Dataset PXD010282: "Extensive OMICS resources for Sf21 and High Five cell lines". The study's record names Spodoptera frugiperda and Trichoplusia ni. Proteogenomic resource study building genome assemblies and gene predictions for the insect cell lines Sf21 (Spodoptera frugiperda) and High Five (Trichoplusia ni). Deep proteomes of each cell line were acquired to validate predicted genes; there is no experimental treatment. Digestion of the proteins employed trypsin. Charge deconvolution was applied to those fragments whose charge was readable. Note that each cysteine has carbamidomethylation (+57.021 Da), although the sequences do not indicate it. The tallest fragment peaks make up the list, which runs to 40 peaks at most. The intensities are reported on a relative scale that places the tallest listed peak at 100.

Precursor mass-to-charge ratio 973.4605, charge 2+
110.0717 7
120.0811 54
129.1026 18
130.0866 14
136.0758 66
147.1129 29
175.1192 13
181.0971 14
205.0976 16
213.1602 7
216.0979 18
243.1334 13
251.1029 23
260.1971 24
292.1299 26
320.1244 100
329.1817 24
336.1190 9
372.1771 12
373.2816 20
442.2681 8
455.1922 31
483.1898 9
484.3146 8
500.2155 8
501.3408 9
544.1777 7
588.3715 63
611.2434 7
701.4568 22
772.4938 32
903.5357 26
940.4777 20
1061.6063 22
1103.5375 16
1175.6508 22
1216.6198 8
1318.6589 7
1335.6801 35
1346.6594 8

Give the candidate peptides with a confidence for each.
1. FGDYQCNSAMAISQLLK - 99%

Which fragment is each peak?
y_1+ (147.1129); y_2+ (260.1971); y_3+ (373.2816); y_4+ (501.3408); y_5+ (588.3715); y_6+ (701.4568); y_7+ (772.4938); y_8+ (903.5357); y_10+ (1061.6063); y_11+ (1175.6508); y_12+ (1335.6801); b_2+ (205.0976); b_3+ (320.1244); b_4+ (483.1898); b_5+ (611.2434); y_1-H2O+ (129.1026); y_1-NH3+ (130.0866); y_4-NH3+ (484.3146); y_12-NH3+ (1318.6589); a_3+ (292.1299); a_4+ (455.1922); int SQ (216.0979); int ISQ (329.1817); int GDY (336.1190); int ISQL (442.2681); immonium F (120.0811); immonium Y (136.0758)

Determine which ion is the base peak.
Identity of m/z 320.1244: b_3+ - the first 3 residues (FGD), charge 1+.

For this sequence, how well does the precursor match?
m/z calculated: 973.4610. Resulting error: -0.5 ppm.

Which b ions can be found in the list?
b2, b3, b4 and b5.